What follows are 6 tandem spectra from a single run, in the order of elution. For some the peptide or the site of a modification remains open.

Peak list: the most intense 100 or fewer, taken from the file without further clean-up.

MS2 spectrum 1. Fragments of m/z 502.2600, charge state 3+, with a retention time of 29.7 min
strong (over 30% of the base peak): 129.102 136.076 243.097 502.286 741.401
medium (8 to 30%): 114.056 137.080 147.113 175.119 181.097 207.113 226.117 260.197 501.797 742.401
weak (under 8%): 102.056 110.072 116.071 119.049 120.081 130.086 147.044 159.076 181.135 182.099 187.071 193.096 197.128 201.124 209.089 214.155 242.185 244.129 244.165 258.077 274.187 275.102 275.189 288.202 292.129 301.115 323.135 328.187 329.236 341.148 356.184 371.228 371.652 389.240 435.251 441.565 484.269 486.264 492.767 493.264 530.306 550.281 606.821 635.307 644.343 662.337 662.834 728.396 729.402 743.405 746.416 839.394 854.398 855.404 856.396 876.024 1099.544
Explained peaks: none made
Plausible peptides: no reliable match

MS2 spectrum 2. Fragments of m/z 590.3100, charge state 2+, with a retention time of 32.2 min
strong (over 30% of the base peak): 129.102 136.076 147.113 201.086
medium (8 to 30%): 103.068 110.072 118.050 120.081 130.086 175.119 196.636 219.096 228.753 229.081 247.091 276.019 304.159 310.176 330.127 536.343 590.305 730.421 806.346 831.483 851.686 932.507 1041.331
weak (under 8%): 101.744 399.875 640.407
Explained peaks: none made
Plausible peptides: unidentified

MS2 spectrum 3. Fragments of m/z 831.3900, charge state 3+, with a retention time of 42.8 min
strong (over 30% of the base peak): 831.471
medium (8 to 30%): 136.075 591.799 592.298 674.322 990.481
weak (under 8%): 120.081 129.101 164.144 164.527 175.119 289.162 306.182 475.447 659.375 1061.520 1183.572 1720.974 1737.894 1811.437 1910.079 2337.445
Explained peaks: none made
Plausible peptides: no peptide assigned

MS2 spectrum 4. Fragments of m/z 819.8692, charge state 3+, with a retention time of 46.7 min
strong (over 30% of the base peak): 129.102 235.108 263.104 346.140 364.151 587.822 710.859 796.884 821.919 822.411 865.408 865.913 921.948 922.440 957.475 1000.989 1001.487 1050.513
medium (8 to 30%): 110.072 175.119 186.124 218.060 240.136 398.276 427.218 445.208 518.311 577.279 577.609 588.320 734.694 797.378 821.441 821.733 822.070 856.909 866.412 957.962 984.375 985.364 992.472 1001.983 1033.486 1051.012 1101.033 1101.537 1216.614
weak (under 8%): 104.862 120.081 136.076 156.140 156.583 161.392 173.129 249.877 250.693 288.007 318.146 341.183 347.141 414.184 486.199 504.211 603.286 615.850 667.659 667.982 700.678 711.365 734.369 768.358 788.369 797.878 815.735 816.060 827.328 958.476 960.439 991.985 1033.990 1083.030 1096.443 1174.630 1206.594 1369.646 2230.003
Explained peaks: none made
Plausible peptides: no confident match

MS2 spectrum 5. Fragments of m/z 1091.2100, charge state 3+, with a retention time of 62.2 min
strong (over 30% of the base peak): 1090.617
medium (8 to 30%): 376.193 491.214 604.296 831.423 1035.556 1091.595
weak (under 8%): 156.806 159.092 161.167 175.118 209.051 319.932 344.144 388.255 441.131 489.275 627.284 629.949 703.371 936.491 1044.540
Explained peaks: none made
Plausible peptides: none found

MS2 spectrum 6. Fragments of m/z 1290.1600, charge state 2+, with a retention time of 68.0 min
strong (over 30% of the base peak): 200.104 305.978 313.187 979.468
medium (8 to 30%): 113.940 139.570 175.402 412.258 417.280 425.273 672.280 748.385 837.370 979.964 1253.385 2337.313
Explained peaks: 200.104 [b2] | 313.187 [b3] | 412.258 [b4] | 837.370 [y8] | 979.468 [y18(2+)] | 979.964 [y18(2+) 13C]
Plausible peptides:
1. AQLVPLPPSTYVEFTVSGTDC[+57.0215]VAK: weak

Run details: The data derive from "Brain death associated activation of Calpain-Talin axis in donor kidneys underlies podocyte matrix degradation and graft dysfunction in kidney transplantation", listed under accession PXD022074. The analysed material came from Homo sapiens. The study asks whether proteolytic degradation of podocyte cytoskeletal proteins in kidneys donated after brain death relates to post-transplant graft dysfunction. Pooled donor kidney biopsies from suboptimal and good outcome groups were separated by SDS-PAGE, and gel lanes were cut into slices for protein topography and migration analysis (PROTOMAP). Each pool was run in two aliquot lanes. Sample details: run type: fraction series; material: kidney cortex biopsy, pooled; fraction: gel slice 14. Peptides were generated by digestion with trypsin. Note that the instrument was Q Exactive HF.